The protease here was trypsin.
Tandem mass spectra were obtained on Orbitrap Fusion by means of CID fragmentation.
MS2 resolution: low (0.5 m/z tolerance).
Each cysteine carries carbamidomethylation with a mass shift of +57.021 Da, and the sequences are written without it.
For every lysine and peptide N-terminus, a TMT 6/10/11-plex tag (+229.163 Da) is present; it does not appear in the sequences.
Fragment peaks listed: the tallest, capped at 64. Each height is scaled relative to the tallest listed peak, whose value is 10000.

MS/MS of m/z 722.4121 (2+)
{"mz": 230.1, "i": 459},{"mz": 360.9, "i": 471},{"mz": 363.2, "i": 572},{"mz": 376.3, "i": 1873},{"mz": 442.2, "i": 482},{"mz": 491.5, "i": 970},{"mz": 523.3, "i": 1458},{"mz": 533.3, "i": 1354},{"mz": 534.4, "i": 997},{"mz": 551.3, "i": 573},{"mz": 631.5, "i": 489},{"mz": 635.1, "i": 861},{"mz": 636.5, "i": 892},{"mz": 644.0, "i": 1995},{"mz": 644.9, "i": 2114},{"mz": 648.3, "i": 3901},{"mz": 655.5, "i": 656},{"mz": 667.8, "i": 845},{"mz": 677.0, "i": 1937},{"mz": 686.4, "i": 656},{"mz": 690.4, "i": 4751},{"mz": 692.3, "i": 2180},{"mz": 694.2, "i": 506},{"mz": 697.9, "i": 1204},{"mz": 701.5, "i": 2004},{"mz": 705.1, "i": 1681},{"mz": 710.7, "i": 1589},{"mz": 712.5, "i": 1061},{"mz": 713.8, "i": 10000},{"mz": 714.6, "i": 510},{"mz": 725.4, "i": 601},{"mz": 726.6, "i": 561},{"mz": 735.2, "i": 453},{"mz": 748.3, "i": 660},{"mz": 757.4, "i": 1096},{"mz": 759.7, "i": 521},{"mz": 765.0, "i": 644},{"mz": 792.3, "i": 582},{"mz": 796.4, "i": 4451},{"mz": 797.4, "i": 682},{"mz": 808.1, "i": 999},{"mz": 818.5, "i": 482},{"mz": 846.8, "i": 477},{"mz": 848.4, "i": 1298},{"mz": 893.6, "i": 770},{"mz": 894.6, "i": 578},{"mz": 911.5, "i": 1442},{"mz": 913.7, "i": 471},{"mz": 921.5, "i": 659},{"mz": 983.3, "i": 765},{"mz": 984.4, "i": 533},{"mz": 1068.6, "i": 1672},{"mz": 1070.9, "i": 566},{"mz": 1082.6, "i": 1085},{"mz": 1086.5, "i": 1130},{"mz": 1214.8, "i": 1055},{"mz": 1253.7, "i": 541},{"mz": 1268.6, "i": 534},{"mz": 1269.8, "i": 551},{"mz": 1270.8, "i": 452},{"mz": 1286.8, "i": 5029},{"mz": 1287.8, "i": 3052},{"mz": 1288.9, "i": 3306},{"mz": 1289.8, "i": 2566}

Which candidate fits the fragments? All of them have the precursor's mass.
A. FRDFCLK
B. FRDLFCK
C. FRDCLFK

C fits best.

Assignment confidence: almost certain
Peaks accounted for: 376.3 y1, 523.3 y2, 533.3 b2, 631.5 b3-NH3, 636.5 y3, 648.3 b3, 713.8 prec-H2O++, 796.4 y4, 797.4 y4 isotope, 911.5 y5, 921.5 b5, 1068.6 b6